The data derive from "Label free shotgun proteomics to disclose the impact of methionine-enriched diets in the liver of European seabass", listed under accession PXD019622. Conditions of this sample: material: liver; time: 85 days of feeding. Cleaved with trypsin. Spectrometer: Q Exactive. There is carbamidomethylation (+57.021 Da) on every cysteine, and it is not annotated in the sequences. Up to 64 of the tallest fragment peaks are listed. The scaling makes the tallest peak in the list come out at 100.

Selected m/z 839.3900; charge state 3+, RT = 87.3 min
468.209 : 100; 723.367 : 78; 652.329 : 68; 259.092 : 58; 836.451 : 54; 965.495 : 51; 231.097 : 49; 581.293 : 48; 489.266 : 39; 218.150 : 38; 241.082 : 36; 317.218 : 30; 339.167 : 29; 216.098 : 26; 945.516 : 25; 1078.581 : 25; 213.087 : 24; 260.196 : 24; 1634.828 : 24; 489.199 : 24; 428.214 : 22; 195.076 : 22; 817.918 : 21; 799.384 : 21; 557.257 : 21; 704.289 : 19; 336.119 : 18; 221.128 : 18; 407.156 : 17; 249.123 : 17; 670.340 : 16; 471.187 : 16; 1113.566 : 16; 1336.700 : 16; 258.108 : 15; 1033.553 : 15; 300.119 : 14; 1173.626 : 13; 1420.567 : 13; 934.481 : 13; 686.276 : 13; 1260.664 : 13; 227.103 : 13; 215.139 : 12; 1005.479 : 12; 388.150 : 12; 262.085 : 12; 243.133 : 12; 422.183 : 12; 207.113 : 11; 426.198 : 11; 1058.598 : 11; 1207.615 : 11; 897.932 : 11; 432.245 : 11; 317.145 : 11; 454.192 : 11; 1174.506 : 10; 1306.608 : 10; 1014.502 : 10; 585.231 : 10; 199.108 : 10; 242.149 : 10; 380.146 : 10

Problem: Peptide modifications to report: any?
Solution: No.

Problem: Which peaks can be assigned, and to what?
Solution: 218.150 = y2; 317.218 = y3; 432.245 = y4; 489.266 = y5; 652.329 = y6; 723.367 = y7; 836.451 = y8; 965.495 = y9; 1078.581 = y10; 1207.615 = y11; 1634.828 = y15; 817.918 = y15 2+; 897.932 = y16 2+; 1005.479 = y18 2+; 259.092 = b2; 241.082 = b2-H2O; 388.150 = b3-H2O; 489.199 = b4-H2O; 704.289 = b6-H2O; 1420.567 = b12-H2O; 231.097 = a2; 215.139 = int. EI-CO; 216.098 = int. TN; 221.128 = int. FT-CO; 243.133 = int. EI; 249.123 = int. FT; 262.085 = int. TC; 300.119 = int. PSD; 317.145 = int. TNT; 336.119 = int. YGD; 407.156 = int. AYGD; 428.214 = int. PSDK; 557.257 = int. PSDKE; 670.340 = int. PSDKEI

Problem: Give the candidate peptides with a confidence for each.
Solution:
1. EEFTNTCPSDKEIEIAYGDVAK (high)